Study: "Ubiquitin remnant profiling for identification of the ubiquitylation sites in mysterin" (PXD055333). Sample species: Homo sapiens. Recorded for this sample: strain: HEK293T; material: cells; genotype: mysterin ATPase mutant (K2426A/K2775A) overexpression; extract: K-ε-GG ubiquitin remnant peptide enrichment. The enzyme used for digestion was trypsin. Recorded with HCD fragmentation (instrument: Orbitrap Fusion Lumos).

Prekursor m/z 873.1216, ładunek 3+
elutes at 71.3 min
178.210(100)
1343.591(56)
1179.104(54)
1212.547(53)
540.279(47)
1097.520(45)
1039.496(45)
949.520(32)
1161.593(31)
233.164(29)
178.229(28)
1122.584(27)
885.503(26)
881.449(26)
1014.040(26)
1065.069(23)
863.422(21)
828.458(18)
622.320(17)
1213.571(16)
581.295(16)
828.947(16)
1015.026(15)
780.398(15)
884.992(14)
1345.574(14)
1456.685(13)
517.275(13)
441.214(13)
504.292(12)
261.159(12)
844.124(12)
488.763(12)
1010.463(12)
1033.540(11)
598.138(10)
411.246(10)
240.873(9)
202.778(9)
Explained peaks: y15++ at 828.458, y16++ +L at 884.992, y17++ +E at 949.520, y18++ +E at 1014.040, y21++ +NDT at 1179.104, b2+ +FL at 261.159, a2+ at 233.164
Peptide call: FLNDTEELAVARPEDTVGALK(+114.04)SK (prob. 85%)
Modified residues: a diglycine remnant of ubiquitin on K21 | Calculated mass: 2616.3395 Da | Source protein: Transmembrane and ubiquitin-like domain-containing protein 2 (TMUB2, Q71RG4) | Protein positions: 180-202 | Measured neutral mass: 2616.343 Da